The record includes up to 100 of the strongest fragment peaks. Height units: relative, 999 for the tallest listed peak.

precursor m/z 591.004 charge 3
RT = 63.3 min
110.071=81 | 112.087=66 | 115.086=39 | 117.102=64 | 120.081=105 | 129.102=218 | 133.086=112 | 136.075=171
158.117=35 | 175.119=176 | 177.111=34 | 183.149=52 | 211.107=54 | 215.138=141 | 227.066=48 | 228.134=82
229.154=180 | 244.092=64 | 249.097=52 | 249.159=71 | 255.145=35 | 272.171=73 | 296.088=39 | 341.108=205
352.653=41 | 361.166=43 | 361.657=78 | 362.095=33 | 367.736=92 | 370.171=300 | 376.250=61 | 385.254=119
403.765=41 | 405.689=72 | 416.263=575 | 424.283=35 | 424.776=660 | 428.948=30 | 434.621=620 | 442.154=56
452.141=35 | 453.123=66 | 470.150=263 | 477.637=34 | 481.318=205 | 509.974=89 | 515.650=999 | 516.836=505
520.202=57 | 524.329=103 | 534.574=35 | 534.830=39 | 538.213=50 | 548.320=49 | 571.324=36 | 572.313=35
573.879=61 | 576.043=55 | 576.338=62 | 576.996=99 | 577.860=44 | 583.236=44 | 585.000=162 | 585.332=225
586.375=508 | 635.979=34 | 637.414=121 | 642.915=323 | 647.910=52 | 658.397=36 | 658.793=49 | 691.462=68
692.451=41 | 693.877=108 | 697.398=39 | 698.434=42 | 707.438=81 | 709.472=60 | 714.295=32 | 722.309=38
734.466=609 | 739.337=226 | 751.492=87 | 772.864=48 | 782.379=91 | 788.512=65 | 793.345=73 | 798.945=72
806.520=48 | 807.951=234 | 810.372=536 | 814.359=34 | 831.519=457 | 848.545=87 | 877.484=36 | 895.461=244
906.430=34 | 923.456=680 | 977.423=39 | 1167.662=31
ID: [-17.0265]-QDNELRALPPLRLPR
Match confidence: 0.99
Next best: none
Chemical formula: C78H131N25O22
Calculated monoisotopic mass: 1769.9901 Da
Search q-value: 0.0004
Protein's organism: Homo sapiens
Annotation: 515.650 -> y13+++ | 923.456 -> b8 | 424.776 -> y7++ | 734.466 -> y6-NH3 | 416.263 -> y7-NH3++ | 810.372 -> b7 | 586.375 -> y10-NH3++ | 516.836 -> y9++ | 831.519 -> y7-NH3 | 642.915 -> y11-NH3++ | 370.171 -> b6++ | 470.150 -> b4 | 895.461 -> a8 | 739.337 -> b6 | 585.332 -> parent-NH3+++ | 341.108 -> b3 | 481.318 -> y8++ | 175.119 -> y1 | 585.000 -> parent-H2O+++ | 637.414 -> y5-NH3 | 385.254 -> y3 | 693.877 -> b12++ | 524.329 -> y4-NH3 | 367.736 -> y6-NH3++ | 782.379 -> a7 | 751.492 -> y6 | 848.545 -> y7 | 707.438 -> y12-NH3++ | 361.657 -> b6-NH3++ | 793.345 -> b7-NH3 | 272.171 -> y2 | 405.689 -> b7++ | 798.945 -> b14++ | 112.087 -> imm R-NH3 | 453.123 -> b4-NH3 | 244.092 -> internal NE | 376.250 -> y6++ | 442.154 -> a4 | 227.066 -> b2 | 583.236 -> b5 | 361.166 -> b6-H2O++ | 722.309 -> b6-NH3 | 255.145 -> y2-NH3 | 452.141 -> b4-H2O | 477.637 -> y12+++ | 906.430 -> b8-NH3

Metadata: The sample material stems from Homo sapiens. Recorded for this sample: material: tumor tissue; clinical group: clear cell renal cell carcinoma; extract: HLA class II peptides (Tü39 and L243 immunoprecipitation). Which protease was used? None; the peptides were measured undigested. Acquired on LTQ Orbitrap with HCD.